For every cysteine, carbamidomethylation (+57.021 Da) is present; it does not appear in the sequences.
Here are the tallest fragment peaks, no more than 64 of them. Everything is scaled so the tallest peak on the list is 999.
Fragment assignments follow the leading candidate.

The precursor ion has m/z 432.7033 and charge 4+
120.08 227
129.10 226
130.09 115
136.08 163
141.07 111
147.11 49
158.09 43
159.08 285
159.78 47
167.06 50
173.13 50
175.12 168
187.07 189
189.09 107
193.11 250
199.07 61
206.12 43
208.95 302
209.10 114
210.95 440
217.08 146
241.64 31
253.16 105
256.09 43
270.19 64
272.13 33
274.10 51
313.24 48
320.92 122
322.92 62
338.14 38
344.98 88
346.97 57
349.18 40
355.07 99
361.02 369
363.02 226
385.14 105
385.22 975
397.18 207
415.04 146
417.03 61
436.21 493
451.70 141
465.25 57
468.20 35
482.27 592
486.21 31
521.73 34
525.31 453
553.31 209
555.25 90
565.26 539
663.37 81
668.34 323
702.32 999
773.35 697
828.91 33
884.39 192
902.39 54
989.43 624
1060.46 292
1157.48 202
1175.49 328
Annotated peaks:
175.12	y1 +R
349.18	y3 +SS
436.21	y4 +S
565.26	y5 +E
702.32	y6 +H
773.35	y7 +A
902.39	y8 +E
451.70	y8++
989.43	y9 +S
1060.46	y10 +A
1175.49	y11 +D
270.19	b2 +LR
385.22	b3 +D
193.11	b3++
482.27	b4 +P
241.64	b4++
553.31	b5 +A
668.34	b6 +D
158.09	y1-NH3
884.39	y8-H2O
486.21	y9-H2O++
521.73	y10-H2O++
1157.48	y11-H2O
253.16	b2-NH3
465.25	b4-NH3
525.31	a5
141.07	internal AS-H2O
159.08	internal AS
187.07	internal AD
189.09	internal SE-CO
199.07	internal SE-H2O
209.10	internal AH
217.08	internal SE
256.09	internal DAS-H2O
272.13	internal RD
274.10	internal DAS
338.14	internal EAH
Proposed peptides:
* LRDPADASEAHESSSR, probability 99%
Calculated mass: 1726.7871 Da | Share of listed intensity explained: 72% | Backbone bonds with an ion: 13 of 15 | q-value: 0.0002 | From protein: Secretogranin-1 (CHGB, P05060) | Order not fixed by the main ion series: L1-R2

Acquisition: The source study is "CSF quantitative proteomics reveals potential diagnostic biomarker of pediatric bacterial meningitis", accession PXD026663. Species: Homo sapiens. Sample details: material: cerebrospinal fluid. The peptides come from proteins digested with trypsin. Run on Q Exactive. Fragment m/z values are singly charged equivalents where a charge could be assigned, and as recorded otherwise.